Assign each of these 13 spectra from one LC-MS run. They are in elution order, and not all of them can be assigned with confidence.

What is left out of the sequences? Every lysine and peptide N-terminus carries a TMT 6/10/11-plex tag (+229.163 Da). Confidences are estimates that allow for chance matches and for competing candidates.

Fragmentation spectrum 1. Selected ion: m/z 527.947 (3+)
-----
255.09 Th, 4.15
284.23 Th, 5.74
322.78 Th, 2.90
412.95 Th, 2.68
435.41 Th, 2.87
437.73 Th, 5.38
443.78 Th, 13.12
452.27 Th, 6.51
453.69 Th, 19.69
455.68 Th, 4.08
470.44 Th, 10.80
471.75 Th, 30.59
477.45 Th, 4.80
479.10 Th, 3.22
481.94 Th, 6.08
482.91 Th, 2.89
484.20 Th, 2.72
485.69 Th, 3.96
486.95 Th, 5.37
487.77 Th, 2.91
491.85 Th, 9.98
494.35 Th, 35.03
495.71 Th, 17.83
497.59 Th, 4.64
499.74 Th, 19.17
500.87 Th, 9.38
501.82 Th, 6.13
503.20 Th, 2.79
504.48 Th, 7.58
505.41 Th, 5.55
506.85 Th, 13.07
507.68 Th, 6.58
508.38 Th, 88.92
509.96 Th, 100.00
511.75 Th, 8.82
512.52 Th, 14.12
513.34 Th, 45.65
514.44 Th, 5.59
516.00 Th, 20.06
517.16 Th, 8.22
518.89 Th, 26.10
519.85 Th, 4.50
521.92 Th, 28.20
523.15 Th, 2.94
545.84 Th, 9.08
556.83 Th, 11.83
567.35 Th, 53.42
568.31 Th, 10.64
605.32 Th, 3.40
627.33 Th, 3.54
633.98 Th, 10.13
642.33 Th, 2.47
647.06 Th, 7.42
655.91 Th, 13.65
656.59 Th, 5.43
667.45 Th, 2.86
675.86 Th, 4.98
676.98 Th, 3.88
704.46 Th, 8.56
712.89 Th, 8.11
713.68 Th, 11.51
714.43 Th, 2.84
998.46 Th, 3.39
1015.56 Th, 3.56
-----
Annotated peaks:
m/z 567.35: y(5)
m/z 443.78: b(6)++
m/z 1015.56: b(7) +E
m/z 508.38: b(7)++
m/z 556.83: b(8)++ +P
m/z 605.32: b(9)++ +P
m/z 655.91: b(10)++ +T
m/z 704.46: b(11)++ +P
m/z 452.27: y(4)-H2O
m/z 627.33: b(3)-NH3
m/z 499.74: b(7)-NH3++ or b(7)-H2O++
m/z 521.92: parent-H2O+++
m/z 568.31: y(5) isotope
Peptide: EREAGNEPPTPR - very strong
Molecular formula: C63[13C]4H109N20[15N]O23 | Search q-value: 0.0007 | Species: Homo sapiens

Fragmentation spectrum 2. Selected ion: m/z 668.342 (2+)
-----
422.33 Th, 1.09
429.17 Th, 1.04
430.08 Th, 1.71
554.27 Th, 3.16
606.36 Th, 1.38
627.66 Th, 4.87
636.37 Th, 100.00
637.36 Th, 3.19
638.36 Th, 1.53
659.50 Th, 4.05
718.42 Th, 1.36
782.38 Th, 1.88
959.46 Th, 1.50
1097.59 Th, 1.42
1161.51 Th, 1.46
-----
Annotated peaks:
m/z 554.27: y(5)
m/z 782.38: b(4)
m/z 1161.51: b(8)
m/z 636.37: b(3)-NH3
m/z 659.50: parent-H2O++
m/z 637.36: b(3)-NH3 isotope
Peptide: M[Oxidation]YIEAGNHR - strong
Molecular formula: C54[13C]4H91N16[15N]O17S | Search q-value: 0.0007 | Species: Homo sapiens

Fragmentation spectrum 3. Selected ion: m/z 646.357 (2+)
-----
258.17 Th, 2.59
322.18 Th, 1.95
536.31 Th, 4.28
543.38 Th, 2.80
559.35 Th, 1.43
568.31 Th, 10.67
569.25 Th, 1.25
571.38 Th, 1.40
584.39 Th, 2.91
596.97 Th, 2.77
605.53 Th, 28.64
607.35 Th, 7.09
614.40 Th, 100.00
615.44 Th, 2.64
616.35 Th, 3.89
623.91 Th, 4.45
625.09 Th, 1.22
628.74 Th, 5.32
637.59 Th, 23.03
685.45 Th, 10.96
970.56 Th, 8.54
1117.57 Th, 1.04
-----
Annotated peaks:
m/z 322.18: y(2) +M[Oxidation]R
m/z 607.35: y(4) +RE
m/z 685.45: b(4)
m/z 970.56: b(6) +RE
m/z 1117.57: b(7) +M[Oxidation]
m/z 637.59: parent-H2O++
Peptide: IINDREM[Oxidation]R - strong
Molecular formula: C50[13C]4H95N16[15N]O17S | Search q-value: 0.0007 | Species: Homo sapiens

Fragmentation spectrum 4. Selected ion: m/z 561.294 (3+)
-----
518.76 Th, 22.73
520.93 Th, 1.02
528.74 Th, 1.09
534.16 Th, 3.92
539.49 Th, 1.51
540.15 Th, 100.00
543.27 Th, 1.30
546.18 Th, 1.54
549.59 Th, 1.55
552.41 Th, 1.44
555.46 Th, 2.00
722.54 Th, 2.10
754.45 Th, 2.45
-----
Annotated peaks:
m/z 754.45: b(10)++
Peptide: QLIM[Oxidation]QSEM[Oxidation]RER - weak

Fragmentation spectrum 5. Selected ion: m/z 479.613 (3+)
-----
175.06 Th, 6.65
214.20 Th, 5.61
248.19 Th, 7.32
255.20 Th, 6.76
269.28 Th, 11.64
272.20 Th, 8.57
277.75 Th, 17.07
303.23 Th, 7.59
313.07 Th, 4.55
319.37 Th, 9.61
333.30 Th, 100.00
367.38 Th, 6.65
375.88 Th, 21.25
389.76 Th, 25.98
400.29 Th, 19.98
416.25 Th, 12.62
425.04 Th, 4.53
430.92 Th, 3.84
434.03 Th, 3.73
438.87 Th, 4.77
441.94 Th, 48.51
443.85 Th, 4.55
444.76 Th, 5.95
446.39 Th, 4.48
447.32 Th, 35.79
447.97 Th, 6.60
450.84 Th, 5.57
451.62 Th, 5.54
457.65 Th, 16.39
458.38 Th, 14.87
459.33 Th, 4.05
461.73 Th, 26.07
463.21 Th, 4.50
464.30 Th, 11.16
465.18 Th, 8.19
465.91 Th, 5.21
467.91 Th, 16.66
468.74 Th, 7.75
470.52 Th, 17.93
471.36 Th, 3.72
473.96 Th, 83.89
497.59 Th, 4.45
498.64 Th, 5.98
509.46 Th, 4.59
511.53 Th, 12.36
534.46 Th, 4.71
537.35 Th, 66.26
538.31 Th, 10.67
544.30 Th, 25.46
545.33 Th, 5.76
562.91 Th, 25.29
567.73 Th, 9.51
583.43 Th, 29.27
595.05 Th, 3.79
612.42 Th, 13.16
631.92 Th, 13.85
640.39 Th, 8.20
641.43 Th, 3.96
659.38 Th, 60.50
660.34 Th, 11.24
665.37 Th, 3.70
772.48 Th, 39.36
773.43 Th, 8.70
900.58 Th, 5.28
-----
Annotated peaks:
m/z 175.06: y(1) +R
m/z 303.23: y(2) +Q
m/z 416.25: y(3) +L
m/z 544.30: y(4) +Q
m/z 659.38: y(5) +D
m/z 772.48: y(6) +I
m/z 900.58: y(7) +Q
m/z 450.84: y(7)++
m/z 400.29: b(2) +AV
m/z 537.35: b(3) +H
m/z 269.28: b(3)++
m/z 665.37: b(4) +Q
m/z 333.30: b(4)++
m/z 389.76: b(5)++ +I
m/z 447.32: b(6)++ +D
m/z 511.53: b(7)++ +Q
m/z 567.73: b(8)++ +L
m/z 631.92: b(9)++ +Q
m/z 441.94: y(7)-H2O++
m/z 473.96: parent-H2O+++
m/z 538.31: b(3) isotope
m/z 545.33: y(4) isotope
m/z 660.34: y(5) isotope
m/z 773.43: y(6) isotope
Peptide: AVHQIDQLQR - very strong
Molecular formula: C59[13C]4H106N19[15N]O18 | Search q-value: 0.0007 | Species: Homo sapiens

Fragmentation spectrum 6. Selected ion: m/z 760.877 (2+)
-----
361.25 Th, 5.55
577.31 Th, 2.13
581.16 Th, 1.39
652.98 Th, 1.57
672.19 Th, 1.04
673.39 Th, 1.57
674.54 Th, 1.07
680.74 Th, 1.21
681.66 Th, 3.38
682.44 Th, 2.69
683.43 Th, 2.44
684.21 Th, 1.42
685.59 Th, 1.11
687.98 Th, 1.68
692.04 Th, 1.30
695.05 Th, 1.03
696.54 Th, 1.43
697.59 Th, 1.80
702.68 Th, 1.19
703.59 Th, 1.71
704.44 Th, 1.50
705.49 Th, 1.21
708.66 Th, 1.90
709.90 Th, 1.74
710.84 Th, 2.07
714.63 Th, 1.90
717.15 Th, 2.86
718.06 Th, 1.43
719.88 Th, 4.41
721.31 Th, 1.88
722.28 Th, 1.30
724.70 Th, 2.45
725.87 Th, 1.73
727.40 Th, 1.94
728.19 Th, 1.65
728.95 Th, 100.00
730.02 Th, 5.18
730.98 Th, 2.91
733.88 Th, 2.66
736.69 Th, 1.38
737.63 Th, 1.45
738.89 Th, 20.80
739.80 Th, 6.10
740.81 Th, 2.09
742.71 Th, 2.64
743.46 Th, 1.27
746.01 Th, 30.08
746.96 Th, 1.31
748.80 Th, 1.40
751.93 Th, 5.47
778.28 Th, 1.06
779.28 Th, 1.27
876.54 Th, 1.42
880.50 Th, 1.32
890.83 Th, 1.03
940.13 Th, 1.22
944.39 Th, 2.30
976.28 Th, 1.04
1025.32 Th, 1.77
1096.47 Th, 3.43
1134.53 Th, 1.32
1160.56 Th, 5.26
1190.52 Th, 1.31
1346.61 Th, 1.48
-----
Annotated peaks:
m/z 361.25: y(2) +WR
m/z 577.31: y(4) +SE
m/z 944.39: b(6)
m/z 1160.56: b(8) +SE
m/z 751.93: parent-H2O++
Peptide: THLM[Oxidation]SESEWR - strong
Molecular formula: C62[13C]4H102N17[15N]O21S | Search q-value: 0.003 | Species: Homo sapiens

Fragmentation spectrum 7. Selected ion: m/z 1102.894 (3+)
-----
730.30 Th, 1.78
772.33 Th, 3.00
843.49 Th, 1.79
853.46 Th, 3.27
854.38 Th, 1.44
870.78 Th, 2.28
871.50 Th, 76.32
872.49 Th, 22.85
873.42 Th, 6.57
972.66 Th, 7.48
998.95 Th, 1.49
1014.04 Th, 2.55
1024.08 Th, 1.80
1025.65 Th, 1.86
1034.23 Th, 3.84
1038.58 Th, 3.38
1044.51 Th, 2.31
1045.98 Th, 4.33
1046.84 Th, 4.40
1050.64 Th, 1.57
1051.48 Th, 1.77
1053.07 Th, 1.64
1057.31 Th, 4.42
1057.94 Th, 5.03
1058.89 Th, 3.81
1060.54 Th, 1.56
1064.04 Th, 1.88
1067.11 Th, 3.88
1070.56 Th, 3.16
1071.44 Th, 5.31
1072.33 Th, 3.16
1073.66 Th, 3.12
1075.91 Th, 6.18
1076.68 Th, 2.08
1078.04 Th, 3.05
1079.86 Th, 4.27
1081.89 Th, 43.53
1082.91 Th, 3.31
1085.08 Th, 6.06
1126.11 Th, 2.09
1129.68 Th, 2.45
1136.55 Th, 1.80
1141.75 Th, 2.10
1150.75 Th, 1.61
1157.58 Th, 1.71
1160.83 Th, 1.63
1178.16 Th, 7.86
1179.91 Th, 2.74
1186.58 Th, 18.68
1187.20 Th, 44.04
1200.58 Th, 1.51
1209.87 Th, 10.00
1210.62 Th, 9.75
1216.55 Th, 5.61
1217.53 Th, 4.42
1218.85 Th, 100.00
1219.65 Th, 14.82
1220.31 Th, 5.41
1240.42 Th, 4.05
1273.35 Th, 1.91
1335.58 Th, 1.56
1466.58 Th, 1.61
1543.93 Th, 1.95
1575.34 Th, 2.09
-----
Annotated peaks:
m/z 871.50: y(6)
m/z 1045.98: y(15)++
m/z 1216.55: b(9)
m/z 1218.85: b(18)++
m/z 853.46: y(6)-H2O
m/z 1209.87: b(18)-H2O++
m/z 854.38: y(6)-H2O isotope
m/z 872.49: y(6) isotope
m/z 1217.53: b(9) isotope
Peptide: NSGQNLEEDM[Oxidation]GQSEQKADPPATEK - strong
Molecular formula: C128[13C]12H227N34[15N]3O52S | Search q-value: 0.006 | Species: Homo sapiens

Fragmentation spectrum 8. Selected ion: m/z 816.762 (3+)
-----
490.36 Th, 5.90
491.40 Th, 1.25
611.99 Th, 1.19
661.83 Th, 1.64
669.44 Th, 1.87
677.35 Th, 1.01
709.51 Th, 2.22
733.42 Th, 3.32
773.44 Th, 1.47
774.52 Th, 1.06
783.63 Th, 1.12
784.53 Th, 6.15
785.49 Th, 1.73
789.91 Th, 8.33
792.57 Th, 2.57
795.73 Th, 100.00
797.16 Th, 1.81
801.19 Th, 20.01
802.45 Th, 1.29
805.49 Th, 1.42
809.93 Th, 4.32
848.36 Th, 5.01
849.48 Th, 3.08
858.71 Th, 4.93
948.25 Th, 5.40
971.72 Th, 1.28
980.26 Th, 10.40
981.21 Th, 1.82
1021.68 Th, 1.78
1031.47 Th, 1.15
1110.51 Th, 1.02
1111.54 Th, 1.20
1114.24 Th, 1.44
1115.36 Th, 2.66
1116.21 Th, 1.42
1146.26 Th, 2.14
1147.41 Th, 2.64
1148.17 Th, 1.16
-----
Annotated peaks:
m/z 801.19: y(12)++
m/z 848.36: b(5)
m/z 709.51: b(10)++
m/z 980.26: y(15)++ or b(15)++
m/z 849.48: b(5) isotope
Peptide: LM[Oxidation]QDDNRGLEQGIQDNK - strong
Molecular formula: C95[13C]8H172N28[15N]2O36S | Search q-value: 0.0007 | Species: Homo sapiens

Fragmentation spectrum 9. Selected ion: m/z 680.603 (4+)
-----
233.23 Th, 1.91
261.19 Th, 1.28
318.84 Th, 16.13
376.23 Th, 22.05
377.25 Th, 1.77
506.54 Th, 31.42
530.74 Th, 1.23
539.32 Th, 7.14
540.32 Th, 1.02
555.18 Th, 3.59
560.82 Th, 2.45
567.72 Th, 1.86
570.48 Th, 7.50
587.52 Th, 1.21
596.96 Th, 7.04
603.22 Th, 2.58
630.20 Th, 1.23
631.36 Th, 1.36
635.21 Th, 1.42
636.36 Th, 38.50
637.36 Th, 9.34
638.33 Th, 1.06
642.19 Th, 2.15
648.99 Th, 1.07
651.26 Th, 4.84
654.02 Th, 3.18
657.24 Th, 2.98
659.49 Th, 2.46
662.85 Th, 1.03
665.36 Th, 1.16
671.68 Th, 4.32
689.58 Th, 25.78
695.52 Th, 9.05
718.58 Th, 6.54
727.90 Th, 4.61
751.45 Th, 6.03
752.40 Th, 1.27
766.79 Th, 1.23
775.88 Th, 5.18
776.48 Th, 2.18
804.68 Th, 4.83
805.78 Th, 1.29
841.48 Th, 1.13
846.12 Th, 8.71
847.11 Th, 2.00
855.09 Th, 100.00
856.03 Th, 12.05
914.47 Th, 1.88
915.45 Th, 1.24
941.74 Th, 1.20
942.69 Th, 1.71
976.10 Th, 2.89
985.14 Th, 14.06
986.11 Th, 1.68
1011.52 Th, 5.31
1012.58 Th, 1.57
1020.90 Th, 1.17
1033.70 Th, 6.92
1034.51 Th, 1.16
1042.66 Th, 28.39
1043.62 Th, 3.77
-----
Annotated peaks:
m/z 376.23: y(1) +K
m/z 539.32: y(2) +Y
m/z 636.36: y(3) +P
m/z 318.84: y(3)++
m/z 751.45: y(4) +D
m/z 1011.52: y(6) +PY
m/z 506.54: y(6)++
m/z 603.22: b(7)++
m/z 654.02: b(8)++ +T
m/z 718.58: b(9)++ +E
m/z 775.88: b(10)++ +D
m/z 804.68: b(11)++ +G
m/z 855.09: b(12)++ +T
m/z 985.14: b(14)++ +PY
m/z 1042.66: b(15)++ +D
m/z 846.12: b(12)-H2O++
m/z 976.10: b(14)-H2O++
m/z 377.25: y(1) isotope
m/z 540.32: y(2) isotope
m/z 637.36: y(3) isotope
m/z 752.40: y(4) isotope
m/z 1012.58: y(6) isotope
Peptide: EAEAM[Oxidation]KATEDGTPYDPYK - very strong
Molecular formula: C111[13C]12H190N23[15N]3O40S | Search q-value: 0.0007 | Species: Homo sapiens

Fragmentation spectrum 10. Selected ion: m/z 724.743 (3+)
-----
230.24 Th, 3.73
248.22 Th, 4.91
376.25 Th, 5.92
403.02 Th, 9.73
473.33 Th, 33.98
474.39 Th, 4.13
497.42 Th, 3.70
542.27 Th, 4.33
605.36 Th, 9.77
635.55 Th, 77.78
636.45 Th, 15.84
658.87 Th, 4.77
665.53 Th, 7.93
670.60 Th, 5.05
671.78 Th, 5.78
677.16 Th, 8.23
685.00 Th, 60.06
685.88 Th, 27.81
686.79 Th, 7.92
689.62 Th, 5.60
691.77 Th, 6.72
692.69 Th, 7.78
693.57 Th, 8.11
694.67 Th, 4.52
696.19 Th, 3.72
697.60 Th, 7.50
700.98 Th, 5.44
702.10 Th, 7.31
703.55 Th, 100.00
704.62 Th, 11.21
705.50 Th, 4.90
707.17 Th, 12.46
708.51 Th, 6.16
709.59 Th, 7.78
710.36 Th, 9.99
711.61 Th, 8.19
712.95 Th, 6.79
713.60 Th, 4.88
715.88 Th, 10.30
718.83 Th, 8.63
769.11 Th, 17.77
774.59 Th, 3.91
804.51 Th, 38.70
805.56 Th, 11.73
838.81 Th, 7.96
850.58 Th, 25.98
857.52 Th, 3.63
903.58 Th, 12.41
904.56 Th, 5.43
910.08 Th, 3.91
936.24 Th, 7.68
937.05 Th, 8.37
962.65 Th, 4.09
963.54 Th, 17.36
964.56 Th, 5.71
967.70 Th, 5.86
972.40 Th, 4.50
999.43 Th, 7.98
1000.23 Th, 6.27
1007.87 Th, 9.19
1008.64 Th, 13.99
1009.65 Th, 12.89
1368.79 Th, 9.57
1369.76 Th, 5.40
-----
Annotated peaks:
m/z 376.25: y(1) +K
m/z 473.33: y(2) +P
m/z 636.45: y(3) +Y
m/z 804.51: y(5) +PA
m/z 403.02: y(5)++
m/z 903.58: y(6) +V
m/z 542.27: b(7)++
m/z 635.55: b(9)++ +AD
m/z 1368.79: b(10) +V
m/z 685.00: b(10)++
m/z 769.11: b(12)++ +PA
m/z 850.58: b(13)++ +Y
m/z 718.83: parent-H2O+++
m/z 474.39: y(2) isotope
m/z 805.56: y(5) isotope
m/z 904.56: y(6) isotope
m/z 1369.76: b(10) isotope
Peptide: TRLQPEEADVPAYPK - very strong
Molecular formula: C92[13C]8H160N22[15N]2O29 | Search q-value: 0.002 | Species: Homo sapiens

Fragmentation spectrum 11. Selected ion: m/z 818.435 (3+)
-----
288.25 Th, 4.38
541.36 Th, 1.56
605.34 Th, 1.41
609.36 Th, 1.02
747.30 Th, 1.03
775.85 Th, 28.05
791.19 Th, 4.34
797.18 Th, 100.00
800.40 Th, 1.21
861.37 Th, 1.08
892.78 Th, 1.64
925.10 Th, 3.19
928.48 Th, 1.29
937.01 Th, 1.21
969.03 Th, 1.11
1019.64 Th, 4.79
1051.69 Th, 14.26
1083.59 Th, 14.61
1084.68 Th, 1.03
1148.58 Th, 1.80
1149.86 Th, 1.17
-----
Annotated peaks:
m/z 288.25: y(2) +LR
m/z 925.10: y(15)++
m/z 797.18: b(10)++
m/z 1083.59: b(16)++
Peptide: M[Oxidation]LDAAVIKM[Oxidation]EGGTENDLR - strong
Molecular formula: C97[13C]8H179N25[15N]2O35S2 | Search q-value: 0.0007 | Species: Homo sapiens

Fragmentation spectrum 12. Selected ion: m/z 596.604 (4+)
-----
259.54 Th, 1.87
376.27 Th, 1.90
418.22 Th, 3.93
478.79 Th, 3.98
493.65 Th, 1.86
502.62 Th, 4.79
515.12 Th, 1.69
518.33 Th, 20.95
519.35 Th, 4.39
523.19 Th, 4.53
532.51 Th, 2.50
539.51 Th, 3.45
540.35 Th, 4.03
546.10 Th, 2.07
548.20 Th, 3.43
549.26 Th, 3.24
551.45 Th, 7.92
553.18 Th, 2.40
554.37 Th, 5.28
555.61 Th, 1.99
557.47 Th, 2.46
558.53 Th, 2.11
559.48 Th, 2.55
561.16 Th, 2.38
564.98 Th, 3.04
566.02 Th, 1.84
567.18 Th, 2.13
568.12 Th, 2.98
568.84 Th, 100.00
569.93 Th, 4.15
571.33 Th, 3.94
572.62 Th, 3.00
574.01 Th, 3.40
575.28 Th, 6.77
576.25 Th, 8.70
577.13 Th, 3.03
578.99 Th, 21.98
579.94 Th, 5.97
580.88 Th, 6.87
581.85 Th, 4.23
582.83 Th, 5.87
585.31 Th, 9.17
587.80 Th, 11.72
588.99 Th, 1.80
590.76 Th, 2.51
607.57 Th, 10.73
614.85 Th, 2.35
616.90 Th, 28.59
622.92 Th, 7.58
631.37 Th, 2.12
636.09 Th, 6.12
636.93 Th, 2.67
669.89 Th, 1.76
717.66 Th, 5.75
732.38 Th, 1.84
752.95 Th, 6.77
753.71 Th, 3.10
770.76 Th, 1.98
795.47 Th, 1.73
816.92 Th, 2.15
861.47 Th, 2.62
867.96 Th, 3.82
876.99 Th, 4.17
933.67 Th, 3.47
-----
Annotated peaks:
m/z 518.33: y(4)
m/z 631.37: y(5) +I
m/z 557.47: y(9)++
m/z 861.47: y(7)-H2O
m/z 519.35: y(4) isotope
Peptide: GLVEKLTAYAM[Oxidation]TIPFVR - strong
Molecular formula: C105[13C]8H185N23[15N]2O28S | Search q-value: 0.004 | Species: Homo sapiens

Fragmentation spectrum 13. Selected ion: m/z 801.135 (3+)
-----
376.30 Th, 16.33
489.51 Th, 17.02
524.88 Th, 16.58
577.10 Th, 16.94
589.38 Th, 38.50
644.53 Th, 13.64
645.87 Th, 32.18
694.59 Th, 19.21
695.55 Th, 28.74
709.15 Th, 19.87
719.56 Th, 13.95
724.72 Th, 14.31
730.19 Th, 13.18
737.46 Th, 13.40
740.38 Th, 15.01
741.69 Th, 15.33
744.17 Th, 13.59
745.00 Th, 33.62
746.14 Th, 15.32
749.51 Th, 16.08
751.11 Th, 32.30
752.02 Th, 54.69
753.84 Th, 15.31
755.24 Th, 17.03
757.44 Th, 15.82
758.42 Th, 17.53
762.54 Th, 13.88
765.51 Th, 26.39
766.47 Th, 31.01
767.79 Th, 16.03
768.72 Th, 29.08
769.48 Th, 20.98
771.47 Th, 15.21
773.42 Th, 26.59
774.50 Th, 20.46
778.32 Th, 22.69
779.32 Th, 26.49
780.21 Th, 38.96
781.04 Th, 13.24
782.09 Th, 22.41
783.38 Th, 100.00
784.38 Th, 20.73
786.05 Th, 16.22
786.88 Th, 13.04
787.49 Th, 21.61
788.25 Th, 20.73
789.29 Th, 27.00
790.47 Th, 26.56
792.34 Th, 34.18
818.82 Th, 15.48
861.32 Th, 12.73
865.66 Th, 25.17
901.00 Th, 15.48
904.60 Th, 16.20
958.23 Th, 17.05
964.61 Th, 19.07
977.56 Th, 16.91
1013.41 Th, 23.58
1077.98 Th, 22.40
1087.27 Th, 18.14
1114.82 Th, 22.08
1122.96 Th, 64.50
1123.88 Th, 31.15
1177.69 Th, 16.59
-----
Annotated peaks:
m/z 577.10: y(9)++
m/z 719.56: y(12)++ +VGE
m/z 818.82: y(14)++ +VV
m/z 1013.41: y(17)++ +YLL
m/z 766.47: b(4)
m/z 865.66: b(5) +V
m/z 964.61: b(6) +V
m/z 782.09: b(12)++
Peptide: FYLLVVVGEIVTEEHLRR - strong
Molecular formula: C109[13C]4H182N27[15N]O29 | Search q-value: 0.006 | Species: Homo sapiens

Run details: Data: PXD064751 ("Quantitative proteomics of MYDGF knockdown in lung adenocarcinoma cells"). Taxon: Homo sapiens. The study examines which biological processes MYDGF regulates in lung cells, following its identification as a candidate regulator in EGFR wild-type lung adenocarcinoma. Cells from a normal lung fibroblast line, an EGFR wild-type and an EGFR-mutant adenocarcinoma line were treated with control or MYDGF siRNA and compared by TMT 6-plex proteomics. All six runs are strong cation exchange fractions of one pooled TMT mix. Protein in TEABC, TCEP reduction, MMTS alkylation, trypsin digestion, TMT 6-plex labelling and pooling; SCX fractionation then nano reversed-phase C18 LC-MS/MS on an Orbitrap Fusion Lumos. Digestion: trypsin. Fragmentation was carried out by CID, with Orbitrap Fusion Lumos as the instrument. The fragment scans are low resolution (about ±0.5 m/z).